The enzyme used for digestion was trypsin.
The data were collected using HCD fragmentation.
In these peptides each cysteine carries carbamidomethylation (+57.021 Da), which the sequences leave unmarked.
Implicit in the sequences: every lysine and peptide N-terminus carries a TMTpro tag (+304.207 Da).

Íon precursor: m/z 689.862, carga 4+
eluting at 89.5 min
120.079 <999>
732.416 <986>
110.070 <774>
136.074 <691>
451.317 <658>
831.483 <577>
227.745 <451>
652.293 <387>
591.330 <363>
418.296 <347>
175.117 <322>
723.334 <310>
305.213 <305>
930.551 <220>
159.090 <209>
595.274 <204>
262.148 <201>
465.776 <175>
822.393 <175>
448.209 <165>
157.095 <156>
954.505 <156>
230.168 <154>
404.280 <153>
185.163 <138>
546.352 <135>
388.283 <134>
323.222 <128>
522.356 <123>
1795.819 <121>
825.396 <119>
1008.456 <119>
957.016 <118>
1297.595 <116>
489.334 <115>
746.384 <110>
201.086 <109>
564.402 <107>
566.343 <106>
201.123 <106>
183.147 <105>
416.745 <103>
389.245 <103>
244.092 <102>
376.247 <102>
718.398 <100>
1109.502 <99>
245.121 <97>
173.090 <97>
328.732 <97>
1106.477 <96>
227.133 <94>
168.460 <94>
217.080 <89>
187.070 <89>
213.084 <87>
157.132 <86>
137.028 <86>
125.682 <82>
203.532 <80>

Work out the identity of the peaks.
y1 +R 175.117 | y2 +S 262.148 | y4 +GE 448.209 | y5 +F 595.274 | y6 +G 652.293 | y7 +A 723.334 | y8 +V 822.393 | y10 +GE 1008.456 | y11 +T 1109.502 | y13 +TS 1297.595 | b1 +L 418.296 | b2 +A 489.334 | b3 +G 546.352 | b5 +AD 732.416 | b6 +V 831.483 | b7 +V 930.551 | y2-NH3 245.121 | int(GV) 157.095 | int(AD) 187.070 | int(ES) 217.080 | int(GAD) 244.092 | imm. F 120.079 | tag ion 305.213

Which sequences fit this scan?
- LAGADVVLGVEMTSTGEVAGFGESR 99%

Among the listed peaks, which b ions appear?
b1, b2, b3, b5, b6 and b7.

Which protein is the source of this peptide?
Multifunctional protein CAD (CAD, P27708), residues 1271 to 1295.